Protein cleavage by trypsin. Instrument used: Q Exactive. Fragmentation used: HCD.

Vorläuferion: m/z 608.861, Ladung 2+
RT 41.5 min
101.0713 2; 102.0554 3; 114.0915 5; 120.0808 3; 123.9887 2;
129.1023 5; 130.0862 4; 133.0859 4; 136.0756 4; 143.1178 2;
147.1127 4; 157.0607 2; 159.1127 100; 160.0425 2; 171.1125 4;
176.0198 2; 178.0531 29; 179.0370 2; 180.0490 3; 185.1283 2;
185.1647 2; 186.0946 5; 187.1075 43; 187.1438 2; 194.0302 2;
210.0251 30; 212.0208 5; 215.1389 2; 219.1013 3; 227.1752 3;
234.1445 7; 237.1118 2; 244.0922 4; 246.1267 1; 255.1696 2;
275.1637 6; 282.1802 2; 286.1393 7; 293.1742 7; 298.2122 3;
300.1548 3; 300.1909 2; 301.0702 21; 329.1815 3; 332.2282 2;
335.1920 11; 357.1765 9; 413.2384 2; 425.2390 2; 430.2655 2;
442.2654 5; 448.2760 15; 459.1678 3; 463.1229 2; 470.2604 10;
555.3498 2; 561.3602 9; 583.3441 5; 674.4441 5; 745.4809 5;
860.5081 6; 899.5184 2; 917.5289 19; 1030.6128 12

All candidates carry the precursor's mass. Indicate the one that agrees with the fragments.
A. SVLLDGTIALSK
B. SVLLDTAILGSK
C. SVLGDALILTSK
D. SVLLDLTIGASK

Option C: SVLGDALILTSK.

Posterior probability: 99%
Labelled peaks: 129.10 -> y1-18 | 130.09 -> y1-17 | 143.12 -> internal LG-28 | 147.11 -> y1 | 159.11 -> a2 | 171.11 -> internal LG | 185.13 -> internal AL | 187.11 -> b2 | 187.14 -> internal LT-28 | 215.14 -> internal LT | 227.18 -> internal LI | 234.14 -> y2 | 244.09 -> internal GDA | 282.18 -> b3-18 | 286.14 -> internal LGD | 298.21 -> internal ALI | 300.15 -> internal DAL | 300.19 -> b3 | 335.19 -> y3 | 357.18 -> internal LGDA | 413.24 -> internal DALI | 430.27 -> y4-18 | 448.28 -> y4 | 561.36 -> y5 | 674.44 -> y6 | 745.48 -> y7 | 860.51 -> y8 | 899.52 -> y9-18 | 917.53 -> y9 | 1030.61 -> y10